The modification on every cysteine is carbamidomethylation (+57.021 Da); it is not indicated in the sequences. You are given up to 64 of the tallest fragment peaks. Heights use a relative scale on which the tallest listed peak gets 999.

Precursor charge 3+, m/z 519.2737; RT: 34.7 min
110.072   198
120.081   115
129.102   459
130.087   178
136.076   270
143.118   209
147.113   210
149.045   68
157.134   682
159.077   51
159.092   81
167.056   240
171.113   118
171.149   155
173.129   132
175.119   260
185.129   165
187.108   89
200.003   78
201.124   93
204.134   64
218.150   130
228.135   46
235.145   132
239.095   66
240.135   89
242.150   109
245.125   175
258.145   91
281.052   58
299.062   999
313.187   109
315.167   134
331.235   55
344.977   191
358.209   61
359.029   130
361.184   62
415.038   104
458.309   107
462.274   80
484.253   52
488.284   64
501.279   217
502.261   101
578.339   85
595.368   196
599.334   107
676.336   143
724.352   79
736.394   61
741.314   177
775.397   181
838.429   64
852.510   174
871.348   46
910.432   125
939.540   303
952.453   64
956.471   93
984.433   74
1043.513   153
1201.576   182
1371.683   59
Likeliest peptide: AIGLGTSGYHHMLAK (0.99)
Modified residues: none | Monoisotopic mass: 1554.7977 Da | Precursor error: +1.0 ppm | Intensity explained: 35% | Bonds covered: 11 of 14 | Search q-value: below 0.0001
Peaks accounted for: y1 +K (147.11) | y2 +A (218.15) | y3 +L (331.24) | y4 +M (462.27) | y5 +H (599.33) | y6 +H (736.39) | y8 +GY (956.47) | y9 +S (1043.51) | y11 +GT (1201.58) | y13 +GL (1371.68) | b2 +AI (185.13) | b3 +G (242.15) | y1-18 (129.10) | y1-17 (130.09) | y2-17 (201.12) | a2 (157.13) | GLG internal (228.14) | imm. H (110.07) | imm. Y (136.08)

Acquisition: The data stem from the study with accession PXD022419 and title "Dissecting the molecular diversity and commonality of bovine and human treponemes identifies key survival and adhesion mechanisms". Conditions of this sample: organism: Treponema phagedenis; material: cell pellet. The proteins underwent trypsin digestion. The experiment used Q Exactive as its mass spectrometer.